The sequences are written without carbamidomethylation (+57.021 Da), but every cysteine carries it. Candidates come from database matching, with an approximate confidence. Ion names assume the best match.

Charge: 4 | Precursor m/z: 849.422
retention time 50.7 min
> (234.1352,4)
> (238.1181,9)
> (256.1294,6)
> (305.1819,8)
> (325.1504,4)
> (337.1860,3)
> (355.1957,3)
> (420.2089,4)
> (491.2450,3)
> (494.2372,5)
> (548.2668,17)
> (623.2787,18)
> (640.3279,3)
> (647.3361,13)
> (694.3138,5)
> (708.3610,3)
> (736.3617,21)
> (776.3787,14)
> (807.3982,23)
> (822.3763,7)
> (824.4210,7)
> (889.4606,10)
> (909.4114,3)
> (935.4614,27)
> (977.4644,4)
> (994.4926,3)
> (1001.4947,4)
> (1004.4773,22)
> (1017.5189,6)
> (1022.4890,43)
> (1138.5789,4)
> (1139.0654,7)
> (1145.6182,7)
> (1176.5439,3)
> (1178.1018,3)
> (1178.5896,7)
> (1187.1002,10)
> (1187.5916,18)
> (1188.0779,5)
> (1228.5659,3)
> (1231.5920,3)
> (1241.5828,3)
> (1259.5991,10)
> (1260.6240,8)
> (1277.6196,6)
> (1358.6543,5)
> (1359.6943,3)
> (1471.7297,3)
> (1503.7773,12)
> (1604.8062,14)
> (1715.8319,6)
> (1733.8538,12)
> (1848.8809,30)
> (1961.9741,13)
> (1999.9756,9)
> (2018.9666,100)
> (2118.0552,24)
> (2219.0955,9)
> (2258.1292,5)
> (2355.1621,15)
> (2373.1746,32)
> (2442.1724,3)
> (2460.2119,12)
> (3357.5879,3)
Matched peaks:
305.1819	y3 +ASK
420.2089	y4 +D
491.2450	y5 +A
548.2668	y6 +G
647.3361	y7 +V
776.3787	y8 +E
889.4606	y9 +L
1017.5189	y10 +Q
1145.6182	y11 +K
1503.7773	y15
1604.8062	y16 +T
1733.8538	y17 +E
1848.8809	y18 +D
1961.9741	y19 +L
2018.9666	y20 +G
2118.0552	y21 +V
2219.0955	y22 +T
2373.1746	y24 +PG
1187.1002	y24²⁺
2460.2119	y25 +S
494.2372	b4
623.2787	b5 +E
736.3617	b6 +I
807.3982	b7 +A
935.4614	b8 +Q
1022.4890	b9 +S
1277.6196	b12 +PGT
1715.8319	y17-H2O
2258.1292	y23-H2O
2355.1621	y24-H2O
1178.5896	y24-NH3²⁺
1004.4773	b9-H2O
1259.5991	b12-H2O
994.4926	a9
238.1181	int. PGT-H2O
256.1294	int. PGT
355.1957	int. PGTV
1187.5916	y24²⁺ 13C
Best hit: INEHEIAQSPGTVGLDETGSVDKQLEVGADASK (confidence 0.99)
PTMs: none
Calculated monoisotopic mass: 3393.6536 Da
Backbone bonds with an ion: 23 of 32
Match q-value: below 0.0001
Species: Sordaria macrospora
Order taken from the database: I1-H4, P10-G11, G19-D22, A31-K33

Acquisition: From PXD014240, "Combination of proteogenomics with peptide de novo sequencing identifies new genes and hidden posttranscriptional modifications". Taxon: Sordaria macrospora. Recorded for this sample: strain: R19027 (wild type); genotype: wild type; genome: PRJNA391581; material: mycelium; time: 7 days; medium: BMM liquid medium; method: trypsin digestion, pH 8. The peptides come from proteins digested with trypsin.